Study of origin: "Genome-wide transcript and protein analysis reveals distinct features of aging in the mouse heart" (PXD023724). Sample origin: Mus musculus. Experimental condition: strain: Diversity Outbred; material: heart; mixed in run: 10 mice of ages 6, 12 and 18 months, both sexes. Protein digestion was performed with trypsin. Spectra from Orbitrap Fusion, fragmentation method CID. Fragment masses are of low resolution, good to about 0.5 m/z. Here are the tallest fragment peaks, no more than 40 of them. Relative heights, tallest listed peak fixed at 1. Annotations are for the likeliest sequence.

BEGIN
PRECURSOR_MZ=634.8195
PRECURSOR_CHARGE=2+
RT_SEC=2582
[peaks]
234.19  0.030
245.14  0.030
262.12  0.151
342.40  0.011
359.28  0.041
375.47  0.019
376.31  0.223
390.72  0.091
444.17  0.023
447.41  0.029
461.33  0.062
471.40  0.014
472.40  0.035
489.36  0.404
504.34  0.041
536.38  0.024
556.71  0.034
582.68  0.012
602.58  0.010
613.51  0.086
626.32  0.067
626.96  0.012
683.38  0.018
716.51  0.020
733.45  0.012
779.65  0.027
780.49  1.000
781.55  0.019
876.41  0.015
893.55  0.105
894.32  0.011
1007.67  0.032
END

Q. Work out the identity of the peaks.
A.
234.19  a2
245.14  b2-NH3
262.12  b2
376.31  y1 or b3
390.72  y4^2
447.41  y5^2
461.33  a4
472.40  b4-NH3
489.36  b4
504.34  y6^2
536.38  y2
683.38  y3
733.45  b6
780.49  y4
781.55  y4 13C
893.55  y5
1007.67  y6

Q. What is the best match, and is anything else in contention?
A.
- NFNLPM[+15.9949]C[+57.0215]K[+229.1629], 98%